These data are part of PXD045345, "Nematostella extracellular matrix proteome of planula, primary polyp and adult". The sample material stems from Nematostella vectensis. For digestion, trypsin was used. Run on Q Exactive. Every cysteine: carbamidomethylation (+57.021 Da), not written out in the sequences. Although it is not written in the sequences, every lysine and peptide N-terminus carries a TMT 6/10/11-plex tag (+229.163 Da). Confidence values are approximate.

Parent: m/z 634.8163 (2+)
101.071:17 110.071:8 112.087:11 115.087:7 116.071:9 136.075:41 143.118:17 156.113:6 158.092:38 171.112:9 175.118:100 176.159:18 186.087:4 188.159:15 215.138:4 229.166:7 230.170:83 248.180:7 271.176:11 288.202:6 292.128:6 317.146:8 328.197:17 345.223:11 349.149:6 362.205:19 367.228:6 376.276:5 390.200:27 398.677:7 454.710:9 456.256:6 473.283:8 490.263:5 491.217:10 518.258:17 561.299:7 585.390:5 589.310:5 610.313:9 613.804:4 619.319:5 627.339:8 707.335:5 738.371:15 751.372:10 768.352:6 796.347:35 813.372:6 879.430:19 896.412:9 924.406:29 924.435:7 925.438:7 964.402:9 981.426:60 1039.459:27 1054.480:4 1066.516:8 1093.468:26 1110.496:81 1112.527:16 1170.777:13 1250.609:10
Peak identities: 101.071 imm. Q, 112.087 imm. R-NH3, 136.075 imm. Y, 143.118 int. GI-CO, 158.092 y1-NH3, 171.112 int. GI, 175.118 y1, 186.087 int. QG, 230.170 intact tag, 271.176 y2-NH3, 288.202 y2, 292.128 int. YQ, 328.197 y3-NH3, 345.223 y3, 349.149 int. YQG, 362.205 a1, 390.200 b1, 456.256 y4-NH3, 473.283 y4, 490.263 a2, 518.258 b2, 619.319 y5-NH3, 751.372 y6, 768.352 a4, 796.347 b4, 879.430 y7, 896.412 a5, 924.406 b5, 964.402 b6-NH3, 981.426 b6
Possible identities:
- CQDYQGIR (prob. 99%)
PTMs: only the fixed ones; Precursor error: -0.1 ppm; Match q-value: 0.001; Protein match: WD repeat-containing protein 35 (NEMVEDRAFT_v1g200609, A7RQI9); Residues: 653-660; Precursor neutral mass: 1267.618 Da; Residues the ladder does not order: D3-Y4